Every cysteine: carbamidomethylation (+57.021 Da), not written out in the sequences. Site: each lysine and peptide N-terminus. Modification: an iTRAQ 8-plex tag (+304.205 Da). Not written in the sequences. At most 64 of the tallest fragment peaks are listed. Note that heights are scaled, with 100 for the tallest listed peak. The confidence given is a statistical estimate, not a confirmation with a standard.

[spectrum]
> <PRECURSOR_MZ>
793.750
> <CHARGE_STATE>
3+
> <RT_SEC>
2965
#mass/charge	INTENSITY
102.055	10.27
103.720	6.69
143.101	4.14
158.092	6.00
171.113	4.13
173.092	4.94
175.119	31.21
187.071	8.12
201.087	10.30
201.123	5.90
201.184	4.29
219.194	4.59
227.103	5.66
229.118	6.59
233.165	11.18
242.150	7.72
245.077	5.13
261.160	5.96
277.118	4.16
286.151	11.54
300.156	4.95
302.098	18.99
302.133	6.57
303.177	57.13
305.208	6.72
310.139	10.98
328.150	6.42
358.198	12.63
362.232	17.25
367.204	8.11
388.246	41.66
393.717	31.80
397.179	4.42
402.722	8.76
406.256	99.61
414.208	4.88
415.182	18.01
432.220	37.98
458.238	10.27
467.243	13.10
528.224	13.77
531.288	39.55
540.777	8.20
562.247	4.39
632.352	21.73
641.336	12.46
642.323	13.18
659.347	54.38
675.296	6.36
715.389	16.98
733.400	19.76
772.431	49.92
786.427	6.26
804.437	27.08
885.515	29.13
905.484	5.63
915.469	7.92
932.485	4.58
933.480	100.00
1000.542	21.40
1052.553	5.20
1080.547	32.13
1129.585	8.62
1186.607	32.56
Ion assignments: 933.48 [b6], 406.26 [b1], 303.18 [y2], 659.35 [y5], 772.43 [y6], 531.29 [y4], 432.22 [y3], 1186.61 [y10], 1080.55 [b7], 175.12 [y1], 885.52 [y7], 804.44 [b5], 632.35 [b3], 1000.54 [y8], 733.40 [b4], 302.10 [GED internal], 415.18 [LGED internal], 715.39 [b4-H2O], 528.22 [PETAE internal], 642.32 [y5-NH3], 641.34 [y5-H2O], 286.15 [y2-NH3], 233.17 [FL-CO internal], 310.14 [PET-H2O internal], 201.09 [AE internal], 102.06 [E immonium], 1129.59 [y9], 187.07 [GE internal], 915.47 [b6-H2O], 242.15 [LQ internal], 305.21 [whole tag], 229.12 [DL internal], 302.13 [ETA internal], 328.15 [PET internal], 675.30 [PETAEF internal], 786.43 [b5-H2O], 158.09 [y1-NH3], 261.16 [FL internal], 201.12 [DL-CO internal], 227.10 [PE internal], 905.48 [a6], 1052.55 [a7], 245.08 [ED internal], 300.16 [LGE internal], 173.09 [TA internal], 414.21 [y3-H2O], 277.12 [EF internal], 171.11 [LG internal]
Putative peptide: TPETAEFLGEDLLQVEQR [0.99]
Modified residues: only the fixed ones | Bond coverage: 16 of 17 | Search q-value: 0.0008 | From protein: SH3 domain-binding protein 1 (Sh3bp1, D3ZFJ3) | Residues: 21-38 | Measured neutral mass: 2378.228 Da

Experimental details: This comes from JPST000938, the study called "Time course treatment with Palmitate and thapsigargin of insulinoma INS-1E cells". Organism: Rattus rattus. Conditions of this sample: material: INS-1E insulinoma cells; strain: INS-1E. Peptides were generated by digestion with trypsin. Instrument = LTQ Orbitrap Velos; fragmentation = HCD.